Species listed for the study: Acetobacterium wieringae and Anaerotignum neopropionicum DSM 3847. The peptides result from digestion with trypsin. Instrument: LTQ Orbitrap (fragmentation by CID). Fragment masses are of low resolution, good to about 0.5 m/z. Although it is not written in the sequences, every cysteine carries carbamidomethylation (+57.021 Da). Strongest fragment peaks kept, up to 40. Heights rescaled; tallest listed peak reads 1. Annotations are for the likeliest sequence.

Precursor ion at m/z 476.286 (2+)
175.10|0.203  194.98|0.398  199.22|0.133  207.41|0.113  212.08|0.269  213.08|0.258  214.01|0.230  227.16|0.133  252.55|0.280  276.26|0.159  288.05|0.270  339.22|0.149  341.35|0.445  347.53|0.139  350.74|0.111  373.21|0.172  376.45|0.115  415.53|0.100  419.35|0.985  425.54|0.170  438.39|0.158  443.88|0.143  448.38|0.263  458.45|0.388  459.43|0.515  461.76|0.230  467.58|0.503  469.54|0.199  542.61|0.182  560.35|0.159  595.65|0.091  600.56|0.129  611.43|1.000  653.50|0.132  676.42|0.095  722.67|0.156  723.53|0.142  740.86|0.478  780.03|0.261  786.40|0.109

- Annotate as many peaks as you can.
  y5 611.43 | y7++ 419.35 | parent-H2O++ 467.58 | b3 341.35 | b2-NH3 194.98 | y2 288.05 | b2 212.08 | y1 175.10 | b4 438.39

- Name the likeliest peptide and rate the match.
  NPEPILLR
Conf.: 98%

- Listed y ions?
  y1, y2, y5 and y7.

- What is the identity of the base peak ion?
  Identity of m/z 611.43: y5 - the last 5 residues (PILLR), charge 1+.